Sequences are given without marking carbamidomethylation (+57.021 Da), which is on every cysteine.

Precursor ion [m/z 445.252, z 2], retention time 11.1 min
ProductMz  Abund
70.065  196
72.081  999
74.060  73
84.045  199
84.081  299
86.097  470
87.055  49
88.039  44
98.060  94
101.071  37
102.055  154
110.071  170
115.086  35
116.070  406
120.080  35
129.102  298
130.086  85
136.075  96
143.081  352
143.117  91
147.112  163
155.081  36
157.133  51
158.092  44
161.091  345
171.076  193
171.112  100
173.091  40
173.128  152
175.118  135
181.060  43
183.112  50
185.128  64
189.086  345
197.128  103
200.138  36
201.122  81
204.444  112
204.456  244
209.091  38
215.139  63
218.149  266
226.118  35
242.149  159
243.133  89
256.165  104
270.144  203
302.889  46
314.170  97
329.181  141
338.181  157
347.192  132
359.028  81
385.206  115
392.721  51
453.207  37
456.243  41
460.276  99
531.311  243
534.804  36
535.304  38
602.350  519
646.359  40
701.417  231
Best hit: STVAALEAK
Confidence: 0.99
Modified residues: none | Chemical formula: C38H68N10O14 | Calculated monoisotopic mass: 888.4916 Da | Explained intensity: 72% | Bonds covered: 7 of 8 | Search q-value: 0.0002 | Protein: Myosin-11 (Myh11, O08638) | Protein's organism: Mus musculus | Precursor neutral mass: 888.489 Da | Residues whose order the peaks leave open: S1-T2
Peak identities:
y(1): 147.112
y(2): 218.149
y(3): 347.192
y(4): 460.276
y(5): 531.311
y(6): 602.350
y(7): 701.417
b(2): 189.086
y(1)-H2O: 129.102
y(1)-NH3: 130.086
y(2)-H2O: 200.138
y(2)-NH3: 201.122
y(3)-H2O: 329.181
b(2)-H2O: 171.076
b(3)-H2O: 270.144
a(2): 161.091
AA-CO internal: 115.086
AA internal: 143.081
VA-CO internal: 143.117
AL-CO internal: 157.133
VA internal: 171.112
AL internal: 185.128
LE-CO internal: 215.139
VAA internal: 242.149
LE internal: 243.133
AAL internal: 256.165
ALE internal: 314.170
AALE internal: 385.206
V immonium: 72.081
T immonium: 74.060
E-H2O immonium: 84.045
K-NH3 immonium: 84.081
L/I immonium: 86.097
E immonium: 102.055

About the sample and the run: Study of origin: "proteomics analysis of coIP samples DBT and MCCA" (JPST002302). Species sampled: Mus musculus. The sample was digested using trypsin. Spectra were acquired by HCD fragmentation; the instrument was Q Exactive.